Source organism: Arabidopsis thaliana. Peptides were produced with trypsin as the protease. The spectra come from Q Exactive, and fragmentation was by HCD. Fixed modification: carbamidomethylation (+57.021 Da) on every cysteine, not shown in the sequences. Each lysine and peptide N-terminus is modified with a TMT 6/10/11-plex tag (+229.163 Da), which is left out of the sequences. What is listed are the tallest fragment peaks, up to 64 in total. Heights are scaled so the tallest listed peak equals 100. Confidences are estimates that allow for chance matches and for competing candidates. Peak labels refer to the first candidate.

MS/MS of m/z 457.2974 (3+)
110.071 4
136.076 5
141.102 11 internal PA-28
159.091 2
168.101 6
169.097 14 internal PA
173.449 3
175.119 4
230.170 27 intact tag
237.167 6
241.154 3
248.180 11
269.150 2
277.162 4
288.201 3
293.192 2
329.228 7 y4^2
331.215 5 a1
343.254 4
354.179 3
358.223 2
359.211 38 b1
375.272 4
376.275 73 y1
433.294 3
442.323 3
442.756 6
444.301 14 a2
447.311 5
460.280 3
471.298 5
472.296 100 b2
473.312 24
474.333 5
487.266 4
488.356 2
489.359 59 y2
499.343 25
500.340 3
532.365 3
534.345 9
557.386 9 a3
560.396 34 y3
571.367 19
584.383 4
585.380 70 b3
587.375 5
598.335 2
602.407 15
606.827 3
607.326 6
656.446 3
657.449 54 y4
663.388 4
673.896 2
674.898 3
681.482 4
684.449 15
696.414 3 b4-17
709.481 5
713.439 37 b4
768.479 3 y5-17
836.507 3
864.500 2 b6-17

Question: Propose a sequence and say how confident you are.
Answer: ELLQPAIK 0.99
Probable co-eluting peptide: LVGPLESAK, charge 3, m/z 457.96; its peaks: b2 442.32, y2 447.31, b3 499.34, y3 534.35, y4 663.39, b5 709.48